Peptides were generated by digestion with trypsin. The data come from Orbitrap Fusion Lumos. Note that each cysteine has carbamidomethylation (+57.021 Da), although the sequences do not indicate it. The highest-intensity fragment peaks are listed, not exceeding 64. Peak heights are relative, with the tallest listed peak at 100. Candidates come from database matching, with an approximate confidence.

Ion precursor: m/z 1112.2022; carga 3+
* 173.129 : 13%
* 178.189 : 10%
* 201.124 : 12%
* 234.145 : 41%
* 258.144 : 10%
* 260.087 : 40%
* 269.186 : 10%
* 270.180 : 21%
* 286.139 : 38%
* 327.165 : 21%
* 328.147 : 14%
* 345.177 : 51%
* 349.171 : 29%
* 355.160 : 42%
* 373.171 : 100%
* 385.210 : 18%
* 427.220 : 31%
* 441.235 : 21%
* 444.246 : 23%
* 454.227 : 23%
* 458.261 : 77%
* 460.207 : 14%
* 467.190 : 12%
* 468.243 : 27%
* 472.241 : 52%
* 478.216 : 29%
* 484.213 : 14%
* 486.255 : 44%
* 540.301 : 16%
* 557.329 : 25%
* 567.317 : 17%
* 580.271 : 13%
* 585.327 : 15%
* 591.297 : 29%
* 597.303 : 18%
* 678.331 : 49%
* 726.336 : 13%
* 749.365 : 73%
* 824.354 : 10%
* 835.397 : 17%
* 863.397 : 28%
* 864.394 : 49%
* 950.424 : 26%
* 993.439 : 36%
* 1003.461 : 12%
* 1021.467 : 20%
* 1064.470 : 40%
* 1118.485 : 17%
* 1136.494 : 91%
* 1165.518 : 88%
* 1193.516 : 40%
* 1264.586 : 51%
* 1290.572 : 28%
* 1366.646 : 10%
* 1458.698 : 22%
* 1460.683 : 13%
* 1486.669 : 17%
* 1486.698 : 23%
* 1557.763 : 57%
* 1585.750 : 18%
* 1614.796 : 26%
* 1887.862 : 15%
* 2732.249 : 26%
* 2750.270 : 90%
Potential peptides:
1) LSDGLVPSQGNIEHSADGPPVVTAEDASLEDSK (98%)
Modifications: none | Formula: C140H224N38O56 | Calculated monoisotopic mass: 3333.5848 Da | Bonds covered: 18 of 32 | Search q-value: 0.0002 | Order not fixed by the main ion series: L1-S2, D3-G4, P7-H14, S15-D17, P19-V21, S32-K33
Peaks accounted for: y2 at 234.145, y3 at 349.171, y4 at 478.216, y5 at 591.297, y6 at 678.331, y7 at 749.365, y8 at 864.394, y9 at 993.439, y10 at 1064.470, y11 at 1165.518, y12 at 1264.586, y15 at 1557.763, y16 at 1614.796, y19 at 1887.862, y27 at 2750.270, b2 at 201.124, b4 at 373.171, b5 at 486.255, b6 at 585.327, y4-H2O at 460.207, y27-H2O at 2732.249, y27-H2O^2 at 1366.646, b4-H2O at 355.160, b5-H2O at 468.243, b6-H2O at 567.317, b32-H2O^2 at 1585.750, a2 at 173.129, a4 at 345.177, a5 at 458.261, a6 at 557.329, int SDG at 260.087, int GLV at 270.180, int DGL at 286.139, int DGLV at 385.210, int PSQGN at 484.213